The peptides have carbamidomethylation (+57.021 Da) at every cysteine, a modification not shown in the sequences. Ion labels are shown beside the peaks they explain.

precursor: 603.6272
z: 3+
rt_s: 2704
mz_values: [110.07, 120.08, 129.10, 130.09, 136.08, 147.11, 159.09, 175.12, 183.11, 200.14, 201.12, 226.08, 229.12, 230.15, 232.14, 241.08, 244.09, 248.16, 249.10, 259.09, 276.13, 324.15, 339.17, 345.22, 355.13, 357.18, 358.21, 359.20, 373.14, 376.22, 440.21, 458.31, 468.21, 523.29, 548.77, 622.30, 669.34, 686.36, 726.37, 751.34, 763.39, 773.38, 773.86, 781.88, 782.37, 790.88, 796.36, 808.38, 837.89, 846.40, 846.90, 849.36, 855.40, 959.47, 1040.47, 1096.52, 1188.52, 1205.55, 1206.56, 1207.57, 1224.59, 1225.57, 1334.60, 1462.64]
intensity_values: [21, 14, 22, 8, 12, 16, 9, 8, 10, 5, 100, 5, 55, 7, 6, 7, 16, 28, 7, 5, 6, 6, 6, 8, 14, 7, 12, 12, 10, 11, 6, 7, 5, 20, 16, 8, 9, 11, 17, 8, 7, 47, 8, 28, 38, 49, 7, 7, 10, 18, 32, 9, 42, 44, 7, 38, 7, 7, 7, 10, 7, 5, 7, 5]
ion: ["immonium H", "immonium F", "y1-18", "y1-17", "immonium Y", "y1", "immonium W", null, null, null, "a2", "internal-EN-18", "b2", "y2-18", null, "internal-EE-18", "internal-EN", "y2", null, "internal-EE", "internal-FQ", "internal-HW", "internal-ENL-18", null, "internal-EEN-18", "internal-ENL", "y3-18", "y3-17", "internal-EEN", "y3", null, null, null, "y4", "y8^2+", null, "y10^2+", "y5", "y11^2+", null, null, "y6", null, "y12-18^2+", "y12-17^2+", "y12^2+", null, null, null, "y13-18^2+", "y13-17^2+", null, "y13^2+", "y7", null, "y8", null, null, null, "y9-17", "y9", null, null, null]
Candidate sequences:
  VEENLQHWSYFQTK 99%
Mods: none
Chemical formula: C83H117N21O25
Calculated mass: 1807.8529 Da
Error: +3.8 ppm
Explained intensity: 83%
Source protein: ADP-ribosylhydrolase ARH1 (ADPRH, P54922)
Order not fixed by the main ion series: none

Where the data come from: Origin (species): Homo sapiens. How were the ions fragmented? By HCD.